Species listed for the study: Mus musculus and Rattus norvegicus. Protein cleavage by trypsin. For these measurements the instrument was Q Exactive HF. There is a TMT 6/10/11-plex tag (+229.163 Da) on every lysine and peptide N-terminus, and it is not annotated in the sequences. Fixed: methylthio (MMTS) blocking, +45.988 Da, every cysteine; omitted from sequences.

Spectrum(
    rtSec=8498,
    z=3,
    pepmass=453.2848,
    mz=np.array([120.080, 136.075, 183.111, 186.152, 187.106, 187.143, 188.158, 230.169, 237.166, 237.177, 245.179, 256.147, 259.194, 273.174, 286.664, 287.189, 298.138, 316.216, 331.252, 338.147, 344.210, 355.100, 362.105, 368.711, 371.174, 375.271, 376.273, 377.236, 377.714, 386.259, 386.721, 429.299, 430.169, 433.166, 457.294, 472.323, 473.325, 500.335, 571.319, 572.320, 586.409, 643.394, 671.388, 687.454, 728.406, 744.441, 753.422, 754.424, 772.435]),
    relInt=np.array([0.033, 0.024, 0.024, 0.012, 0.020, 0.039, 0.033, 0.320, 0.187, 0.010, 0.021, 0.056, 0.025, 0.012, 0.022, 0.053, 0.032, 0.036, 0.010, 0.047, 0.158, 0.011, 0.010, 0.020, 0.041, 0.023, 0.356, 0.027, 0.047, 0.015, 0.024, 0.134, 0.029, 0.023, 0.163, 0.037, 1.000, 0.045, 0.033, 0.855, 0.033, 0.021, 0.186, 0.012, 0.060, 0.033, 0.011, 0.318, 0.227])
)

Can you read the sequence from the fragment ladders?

Taking the precursor at m/z 453.2848 with its charge of 3+, we get a neutral mass of 1356.833 Da.

y ladder (C-terminus first), start = water + proton (19.018):
y1 376.273: +357.255 = K(+229.16)
y2 473.325: +97.052 = P
y3 586.409: +113.084 = L/I
y4 687.454: +101.045 = T
Delta mass, final y ion to intact peptide (MH+): 670.39 = residues left unassigned

b fragments, read from the N-terminus, starting with one proton (1.007):
b1 287.189: +286.182 = G with the terminal +229.16
b2 344.210: +57.021 = G
b3 457.294: +113.084 = L/I
b4 572.320: +115.026 = D
b5 671.388: +99.068 = V
b6 772.435: +101.047 = T
Last b -> MH+ - H2O (whole peptide): 567.39 = residues left unassigned

So the match is GGIDVTLPK, and its mass works out to 1356.838 Da. The mass differences alone cannot distinguish L from I.

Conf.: almost certain, 99%
Peak assignments: 376.273 [y1+], 473.325 [y2+], 237.166 [y2++], 586.409 [y3+], 687.454 [y4+], 287.189 [b1+], 344.210 [b2+], 457.294 [b3+], 572.320 [b4+], 671.388 [b5+], 772.435 [b6+], 754.424 [b6-H2O+], 259.194 [a1+], 316.216 [a2+], 429.299 [a3+], 643.394 [a5+], 744.441 [a6+], 230.169 [intact tag]